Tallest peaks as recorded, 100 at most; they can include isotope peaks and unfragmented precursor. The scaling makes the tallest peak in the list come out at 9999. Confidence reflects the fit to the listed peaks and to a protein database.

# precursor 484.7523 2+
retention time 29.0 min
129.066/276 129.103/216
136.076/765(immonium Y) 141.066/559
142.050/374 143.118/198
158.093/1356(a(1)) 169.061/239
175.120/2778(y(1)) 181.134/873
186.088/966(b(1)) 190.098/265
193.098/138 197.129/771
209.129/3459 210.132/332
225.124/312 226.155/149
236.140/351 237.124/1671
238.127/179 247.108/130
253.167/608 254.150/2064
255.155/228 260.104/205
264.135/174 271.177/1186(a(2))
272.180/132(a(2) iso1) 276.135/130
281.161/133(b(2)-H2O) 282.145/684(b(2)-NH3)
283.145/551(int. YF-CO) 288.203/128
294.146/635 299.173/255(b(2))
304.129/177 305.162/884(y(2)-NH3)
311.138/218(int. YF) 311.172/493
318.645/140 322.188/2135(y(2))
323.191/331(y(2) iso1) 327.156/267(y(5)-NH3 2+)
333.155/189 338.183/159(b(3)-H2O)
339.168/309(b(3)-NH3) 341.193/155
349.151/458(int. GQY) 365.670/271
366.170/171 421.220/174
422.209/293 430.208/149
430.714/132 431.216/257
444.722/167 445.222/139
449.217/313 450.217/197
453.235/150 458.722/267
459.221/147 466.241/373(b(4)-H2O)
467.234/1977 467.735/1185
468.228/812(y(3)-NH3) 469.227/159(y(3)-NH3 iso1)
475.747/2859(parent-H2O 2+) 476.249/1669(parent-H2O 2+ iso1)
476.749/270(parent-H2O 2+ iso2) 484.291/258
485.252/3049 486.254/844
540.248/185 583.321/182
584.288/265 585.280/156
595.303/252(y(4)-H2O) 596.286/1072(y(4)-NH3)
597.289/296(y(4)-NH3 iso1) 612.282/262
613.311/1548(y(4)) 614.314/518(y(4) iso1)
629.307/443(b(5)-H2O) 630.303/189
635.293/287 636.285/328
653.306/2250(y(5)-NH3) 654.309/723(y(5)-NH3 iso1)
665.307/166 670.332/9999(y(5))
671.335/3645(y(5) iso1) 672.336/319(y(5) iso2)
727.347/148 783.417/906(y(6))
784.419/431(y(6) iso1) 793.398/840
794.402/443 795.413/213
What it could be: {"[Carbamidomethyl]-QLGQYFR": "85%"}
PTMs: carbamidomethylation on the N-terminus
Formula: C44H65N13O12
Theoretical neutral mass: 967.4876 Da
Mass error: +2.6 ppm
Backbone bonds with an ion: 5 of 6
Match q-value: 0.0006
From protein: Carbonic anhydrase 14 (CA14, Q9ULX7)
Taxon: Homo sapiens
Measured neutral mass: 967.490 Da

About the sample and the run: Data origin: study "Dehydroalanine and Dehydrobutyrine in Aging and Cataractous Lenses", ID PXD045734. Derived from Homo sapiens. Sample details: material: lens fiber cells; extract: urea-insoluble fraction. The digestion used trypsin. For these measurements the instrument was Q Exactive and fragmentation was done by HCD.